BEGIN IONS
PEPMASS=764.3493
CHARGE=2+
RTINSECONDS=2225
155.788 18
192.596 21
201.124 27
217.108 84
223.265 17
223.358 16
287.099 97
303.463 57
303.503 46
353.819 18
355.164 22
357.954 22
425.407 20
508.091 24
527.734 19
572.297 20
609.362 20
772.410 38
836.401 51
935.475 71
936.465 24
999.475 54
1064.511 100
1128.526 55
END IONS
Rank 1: GNDIEYYTIHM(ox)R
Posterior probability: 0.90
Mods: oxidation on M11; Theoretical neutral mass: 1526.6824 Da; Intensity explained: 52%; Protein's organism: Drosophila melanogaster; Residues whose order the peaks leave open: G1-D3, Y7-T8, I9-R12
Peaks accounted for: 287.099 -> b3; 572.297 -> y4; 772.410 -> y6-CH4SO; 836.401 -> y6; 935.475 -> y7-CH4SO; 999.475 -> y7; 1064.511 -> y8-CH4SO; 1128.526 -> y8

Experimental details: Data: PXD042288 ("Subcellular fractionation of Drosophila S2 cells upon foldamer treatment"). Derived from Drosophila melanogaster. The sample: material: cultured cells; medium: Schneider's Drosophila medium; time: 48 h. The protein sample was treated with trypsin for digestion. Fragmentation: HCD; instrument: Q Exactive HF.